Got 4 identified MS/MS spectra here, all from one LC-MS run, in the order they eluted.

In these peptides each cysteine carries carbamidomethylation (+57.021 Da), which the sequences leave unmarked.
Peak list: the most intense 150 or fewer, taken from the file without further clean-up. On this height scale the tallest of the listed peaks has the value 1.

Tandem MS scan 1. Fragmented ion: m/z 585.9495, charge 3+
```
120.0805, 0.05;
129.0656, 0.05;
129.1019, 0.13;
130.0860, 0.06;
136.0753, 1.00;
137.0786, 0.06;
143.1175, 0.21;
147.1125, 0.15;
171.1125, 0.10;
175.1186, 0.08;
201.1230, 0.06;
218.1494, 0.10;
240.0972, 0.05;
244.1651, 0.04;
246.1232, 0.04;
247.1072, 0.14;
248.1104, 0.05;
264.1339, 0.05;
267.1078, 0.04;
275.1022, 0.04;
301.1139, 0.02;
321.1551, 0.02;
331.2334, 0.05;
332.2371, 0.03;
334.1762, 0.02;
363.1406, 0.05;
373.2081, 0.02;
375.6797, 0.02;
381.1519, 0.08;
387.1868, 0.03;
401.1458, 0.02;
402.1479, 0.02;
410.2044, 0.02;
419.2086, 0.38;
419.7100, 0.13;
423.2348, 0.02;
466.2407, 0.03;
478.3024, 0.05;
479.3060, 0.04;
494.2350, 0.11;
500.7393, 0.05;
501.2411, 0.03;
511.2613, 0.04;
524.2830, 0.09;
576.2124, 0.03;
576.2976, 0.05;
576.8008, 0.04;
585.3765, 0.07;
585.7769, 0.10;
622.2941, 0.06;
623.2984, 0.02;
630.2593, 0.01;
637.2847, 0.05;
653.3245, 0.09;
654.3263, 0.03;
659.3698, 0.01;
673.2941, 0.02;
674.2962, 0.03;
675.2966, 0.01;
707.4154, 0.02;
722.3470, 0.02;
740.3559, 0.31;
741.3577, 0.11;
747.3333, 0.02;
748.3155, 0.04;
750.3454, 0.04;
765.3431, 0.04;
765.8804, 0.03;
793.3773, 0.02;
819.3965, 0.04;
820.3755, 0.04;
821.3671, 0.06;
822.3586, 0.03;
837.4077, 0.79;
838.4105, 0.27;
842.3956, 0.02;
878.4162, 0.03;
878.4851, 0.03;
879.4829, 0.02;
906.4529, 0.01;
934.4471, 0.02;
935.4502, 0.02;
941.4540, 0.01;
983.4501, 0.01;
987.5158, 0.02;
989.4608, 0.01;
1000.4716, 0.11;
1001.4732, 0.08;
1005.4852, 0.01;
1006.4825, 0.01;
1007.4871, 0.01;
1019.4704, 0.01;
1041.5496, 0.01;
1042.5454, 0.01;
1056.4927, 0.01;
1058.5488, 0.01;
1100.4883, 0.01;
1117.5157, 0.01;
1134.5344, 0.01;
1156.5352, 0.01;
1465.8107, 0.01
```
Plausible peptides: {"HENIQQQLQTMEEK": 0.90}
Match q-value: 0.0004
Ions assigned: y1 147.11, y5 637.28, y6 765.34, y8 1006.48, y9 1134.53, b2 267.11, b3 381.15, b4 494.24, b5 622.29, b6 750.35, b6^2+ 375.68, b7 878.42, y1-18 129.10, y1-17 130.09, y3-18 387.19, y6-18 747.33, y6-17 748.32, y8-17 989.46, y9-17 1117.52, b3-18 363.14, a4 466.24, b5 13C 623.30, y8 13C 1007.49

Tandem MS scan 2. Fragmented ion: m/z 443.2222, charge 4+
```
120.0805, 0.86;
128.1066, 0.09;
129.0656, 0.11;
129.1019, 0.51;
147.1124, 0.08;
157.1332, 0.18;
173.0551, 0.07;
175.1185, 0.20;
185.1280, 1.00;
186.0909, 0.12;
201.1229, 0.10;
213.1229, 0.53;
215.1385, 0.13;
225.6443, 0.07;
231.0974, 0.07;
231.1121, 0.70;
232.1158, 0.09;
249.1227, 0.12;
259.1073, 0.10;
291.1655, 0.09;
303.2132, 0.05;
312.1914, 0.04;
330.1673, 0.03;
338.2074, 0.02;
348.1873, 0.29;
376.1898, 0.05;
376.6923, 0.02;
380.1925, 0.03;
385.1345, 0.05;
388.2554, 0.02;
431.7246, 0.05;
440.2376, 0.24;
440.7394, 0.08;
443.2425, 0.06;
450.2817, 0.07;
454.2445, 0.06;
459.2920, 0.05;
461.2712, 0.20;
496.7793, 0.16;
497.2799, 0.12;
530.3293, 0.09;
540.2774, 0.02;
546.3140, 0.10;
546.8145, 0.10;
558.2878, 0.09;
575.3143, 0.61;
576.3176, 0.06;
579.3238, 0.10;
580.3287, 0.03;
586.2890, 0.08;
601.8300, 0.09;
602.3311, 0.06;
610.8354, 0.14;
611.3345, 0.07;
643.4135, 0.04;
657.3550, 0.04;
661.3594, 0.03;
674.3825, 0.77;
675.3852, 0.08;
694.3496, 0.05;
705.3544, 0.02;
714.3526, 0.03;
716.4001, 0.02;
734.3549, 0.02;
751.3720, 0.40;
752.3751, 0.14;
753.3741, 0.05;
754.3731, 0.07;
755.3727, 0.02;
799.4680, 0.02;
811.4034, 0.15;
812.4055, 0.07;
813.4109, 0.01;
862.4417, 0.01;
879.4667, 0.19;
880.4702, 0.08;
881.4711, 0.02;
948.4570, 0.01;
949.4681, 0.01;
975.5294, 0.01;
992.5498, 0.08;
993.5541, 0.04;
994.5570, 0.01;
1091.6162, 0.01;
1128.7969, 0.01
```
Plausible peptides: {"EFDGTEVLKGDEFKR": 0.99}
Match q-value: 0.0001
Ions assigned: y1 175.12, y2 303.21, y3 450.28, y3^2+ 225.64, y4 579.32, y5 694.35, y6 751.37, y6^2+ 376.19, y7 879.47, y7^2+ 440.24, y8 992.55, y8^2+ 496.78, y9 1091.62, y9^2+ 546.31, y10^2+ 610.84, y11^2+ 661.36, y7-17 862.44, y7-17^2+ 431.72, y8-17 975.53, y10-18^2+ 601.83, b2-18 259.11, a2 249.12, int. TEV 330.17, F immonium 120.08, y6^2+ 13C 376.69, y7^2+ 13C 440.74, y8^2+ 13C 497.28, y9^2+ 13C 546.81, y4 13C 580.33, y10-18^2+ 13C 602.33, y10^2+ 13C 611.33, y6 13C 752.38, y6 13C2 753.37, y7 13C 880.47, y7 13C2 881.47, y8 13C 993.55, y8 13C2 994.56

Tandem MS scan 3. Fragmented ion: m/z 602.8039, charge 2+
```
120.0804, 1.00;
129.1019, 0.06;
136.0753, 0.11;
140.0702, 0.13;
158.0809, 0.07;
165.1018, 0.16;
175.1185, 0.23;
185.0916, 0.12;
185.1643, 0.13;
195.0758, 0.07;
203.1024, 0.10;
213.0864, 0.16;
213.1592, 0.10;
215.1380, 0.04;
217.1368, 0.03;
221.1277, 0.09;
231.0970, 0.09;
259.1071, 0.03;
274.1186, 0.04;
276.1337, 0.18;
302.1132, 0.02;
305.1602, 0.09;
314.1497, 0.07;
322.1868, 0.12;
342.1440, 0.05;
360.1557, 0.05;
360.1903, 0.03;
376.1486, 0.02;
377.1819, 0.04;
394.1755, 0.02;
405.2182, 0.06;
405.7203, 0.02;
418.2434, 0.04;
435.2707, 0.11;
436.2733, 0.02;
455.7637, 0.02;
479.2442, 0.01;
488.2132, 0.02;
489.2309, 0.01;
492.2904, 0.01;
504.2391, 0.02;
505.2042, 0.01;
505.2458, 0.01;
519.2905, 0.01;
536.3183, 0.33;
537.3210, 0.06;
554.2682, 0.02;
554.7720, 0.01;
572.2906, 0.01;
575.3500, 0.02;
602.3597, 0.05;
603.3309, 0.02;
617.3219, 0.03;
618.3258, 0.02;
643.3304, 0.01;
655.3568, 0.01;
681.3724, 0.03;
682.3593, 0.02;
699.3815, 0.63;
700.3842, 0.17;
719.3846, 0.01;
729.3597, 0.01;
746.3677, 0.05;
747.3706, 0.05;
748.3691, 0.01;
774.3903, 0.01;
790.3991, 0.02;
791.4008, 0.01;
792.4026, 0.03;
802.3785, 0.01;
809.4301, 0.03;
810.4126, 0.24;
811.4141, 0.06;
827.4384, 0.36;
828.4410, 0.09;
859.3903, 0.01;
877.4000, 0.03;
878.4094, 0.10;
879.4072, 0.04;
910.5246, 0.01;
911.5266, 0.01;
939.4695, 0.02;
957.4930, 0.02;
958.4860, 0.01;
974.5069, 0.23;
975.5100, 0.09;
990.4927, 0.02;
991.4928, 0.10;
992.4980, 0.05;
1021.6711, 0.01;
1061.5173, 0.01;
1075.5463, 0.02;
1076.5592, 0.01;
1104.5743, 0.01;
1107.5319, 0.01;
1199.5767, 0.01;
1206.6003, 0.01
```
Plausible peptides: {"ETFQYTLFR": 0.99}
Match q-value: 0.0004
Ions assigned: y1 175.12, y2 322.19, y3 435.27, y4 536.32, y5 699.38, y6 827.44, y7 974.51, y8 1075.55, b2 231.10, y2-17 305.16, y3-17 418.24, y4-17 519.29, y5-18 681.37, y5-17 682.36, y6-18 809.43, y6-17 810.41, y6-18^2+ 405.22, y7-17^2+ 479.24, b2-18 213.09, b3-18 360.16, b4-18 488.21, a2 203.10, int. TL 215.14, int. FQ 276.13, int. TFQ 377.18, F immonium 120.08, Y immonium 136.08, y6-18^2+ 13C 405.72, y3 13C 436.27, y4 13C 537.32, y5 13C 700.38, y6-17 13C 811.41, y6 13C 828.44, y7 13C 975.51, y8 13C 1076.56
Looks chimeric with: VLLMELEEAR, charge 2, m/z 601.83; its peaks: b2 213.16, y4 504.24, y5 617.32, y6 746.37, b8 957.49, y8 990.49

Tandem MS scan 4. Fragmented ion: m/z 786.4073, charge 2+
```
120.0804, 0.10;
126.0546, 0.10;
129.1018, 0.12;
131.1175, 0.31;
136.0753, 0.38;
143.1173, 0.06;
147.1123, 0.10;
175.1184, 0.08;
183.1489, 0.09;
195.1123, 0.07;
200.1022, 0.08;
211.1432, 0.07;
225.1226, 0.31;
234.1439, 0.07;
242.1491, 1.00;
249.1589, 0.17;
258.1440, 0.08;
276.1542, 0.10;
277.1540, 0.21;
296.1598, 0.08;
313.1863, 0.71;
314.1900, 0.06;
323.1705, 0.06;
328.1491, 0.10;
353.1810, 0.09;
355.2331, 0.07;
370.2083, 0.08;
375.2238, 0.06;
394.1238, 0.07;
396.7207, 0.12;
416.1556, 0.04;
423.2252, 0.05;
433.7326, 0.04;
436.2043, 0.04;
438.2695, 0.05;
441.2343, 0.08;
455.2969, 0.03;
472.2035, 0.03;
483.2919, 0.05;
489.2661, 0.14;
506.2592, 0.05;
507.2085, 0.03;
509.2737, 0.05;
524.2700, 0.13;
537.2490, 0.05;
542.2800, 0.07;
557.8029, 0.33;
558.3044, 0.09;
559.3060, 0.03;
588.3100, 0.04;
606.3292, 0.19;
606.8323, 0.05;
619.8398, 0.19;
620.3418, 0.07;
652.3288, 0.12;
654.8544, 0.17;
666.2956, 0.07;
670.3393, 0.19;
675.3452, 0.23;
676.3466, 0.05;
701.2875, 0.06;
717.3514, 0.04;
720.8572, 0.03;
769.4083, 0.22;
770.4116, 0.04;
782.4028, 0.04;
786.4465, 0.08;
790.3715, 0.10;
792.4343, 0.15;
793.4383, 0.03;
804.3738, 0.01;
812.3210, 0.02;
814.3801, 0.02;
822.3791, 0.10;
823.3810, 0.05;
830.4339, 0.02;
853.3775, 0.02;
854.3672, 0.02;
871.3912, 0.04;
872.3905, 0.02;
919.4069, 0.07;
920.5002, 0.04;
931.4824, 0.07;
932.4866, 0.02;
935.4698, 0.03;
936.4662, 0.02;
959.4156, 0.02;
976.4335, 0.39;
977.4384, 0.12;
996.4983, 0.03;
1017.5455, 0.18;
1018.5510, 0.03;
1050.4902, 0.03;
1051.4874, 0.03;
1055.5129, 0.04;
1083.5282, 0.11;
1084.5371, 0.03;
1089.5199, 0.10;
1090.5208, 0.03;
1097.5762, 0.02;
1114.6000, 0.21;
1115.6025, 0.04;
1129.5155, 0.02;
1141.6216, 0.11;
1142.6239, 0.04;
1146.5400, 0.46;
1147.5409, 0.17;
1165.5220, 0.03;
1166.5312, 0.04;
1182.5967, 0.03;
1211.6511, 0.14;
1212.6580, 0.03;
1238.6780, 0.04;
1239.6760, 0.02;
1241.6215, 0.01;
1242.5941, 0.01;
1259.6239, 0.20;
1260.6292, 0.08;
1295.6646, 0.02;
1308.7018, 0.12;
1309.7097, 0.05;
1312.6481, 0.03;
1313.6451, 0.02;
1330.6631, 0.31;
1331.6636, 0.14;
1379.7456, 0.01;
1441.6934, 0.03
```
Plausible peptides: {"IQALGLGEDWNVEK": 0.99}
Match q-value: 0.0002
Ions assigned: y1 147.11, y2 276.15, y3 375.22, y4 489.27, y5 675.35, y6 790.37, y7 919.41, y8 976.43, y9 1089.52, y10 1146.54, y11 1259.62, y12 1330.66, b2 242.15, b3 313.19, b5 483.29, y1-18 129.10, y2-18 258.14, y8-17 959.42, y10-17 1129.52, y11-18 1241.62, y11-17 1242.59, y12-18 1312.65, y13-17 1441.69, y13-18^2+ 720.86, b2-17 225.12, b3-17 296.16, a5 455.30, int. QA 200.10, int. ALGL 355.23, int. QALG 370.21, int. DWN 416.16, b3 13C 314.19, y5 13C 676.35, y8 13C 977.44, y9 13C 1090.52, y10 13C 1147.54, y11 13C 1260.63, y12-18 13C 1313.65, y12 13C 1331.66

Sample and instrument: The study's record names Homo sapiens and Mus musculus. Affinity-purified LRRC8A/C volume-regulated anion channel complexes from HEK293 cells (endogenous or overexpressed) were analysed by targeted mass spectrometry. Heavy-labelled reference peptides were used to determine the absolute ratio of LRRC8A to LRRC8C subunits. For digestion, trypsin was used. Recorded on Orbitrap Exploris 480.